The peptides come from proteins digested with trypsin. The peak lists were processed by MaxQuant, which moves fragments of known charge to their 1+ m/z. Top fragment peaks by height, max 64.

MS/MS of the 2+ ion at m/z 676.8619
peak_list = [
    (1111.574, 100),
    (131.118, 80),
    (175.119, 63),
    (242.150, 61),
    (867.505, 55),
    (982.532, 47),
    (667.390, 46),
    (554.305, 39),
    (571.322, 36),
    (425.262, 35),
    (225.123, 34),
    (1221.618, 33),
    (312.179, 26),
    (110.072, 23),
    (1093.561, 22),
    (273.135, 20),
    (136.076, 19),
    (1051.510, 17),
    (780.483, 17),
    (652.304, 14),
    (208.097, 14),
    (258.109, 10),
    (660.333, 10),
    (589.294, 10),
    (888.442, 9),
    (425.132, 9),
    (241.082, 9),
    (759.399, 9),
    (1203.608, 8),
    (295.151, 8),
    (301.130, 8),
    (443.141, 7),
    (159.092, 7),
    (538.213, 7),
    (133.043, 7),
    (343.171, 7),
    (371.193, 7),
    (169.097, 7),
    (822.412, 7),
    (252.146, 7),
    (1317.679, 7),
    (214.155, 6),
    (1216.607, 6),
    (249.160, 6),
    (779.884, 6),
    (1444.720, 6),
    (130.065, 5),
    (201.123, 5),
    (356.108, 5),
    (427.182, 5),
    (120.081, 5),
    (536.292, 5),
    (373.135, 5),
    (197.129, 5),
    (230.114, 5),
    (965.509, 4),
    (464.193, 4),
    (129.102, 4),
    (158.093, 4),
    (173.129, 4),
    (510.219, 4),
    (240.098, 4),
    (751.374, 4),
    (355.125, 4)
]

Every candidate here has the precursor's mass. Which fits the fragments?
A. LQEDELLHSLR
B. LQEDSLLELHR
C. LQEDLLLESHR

Answer: B, LQEDSLLELHR. How many b and y ions does each candidate match? 6 for A, 10 for B and 7 for C.

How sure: 0.99
Labelled peaks: 110.072 -> imm(H); 158.093 -> y1-NH3; 173.129 -> int(SL-CO); 175.119 -> y1; 201.123 -> int(SL); 214.155 -> a2; 225.123 -> b2-NH3; 230.114 -> int(QE-CO); 240.098 -> int(QE-H2O); 242.150 -> b2; 258.109 -> int(QE); 295.151 -> y2-NH3; 312.179 -> y2; 355.125 -> int(QED-H2O); 371.193 -> b3; 373.135 -> int(QED); 425.262 -> y3; 536.292 -> y4-H2O; 554.305 -> y4; 667.390 -> y5; 867.505 -> y7; 965.509 -> y8-NH3; 982.532 -> y8; 1093.561 -> y9-H2O; 1111.574 -> y9; 1221.618 -> y10-H2O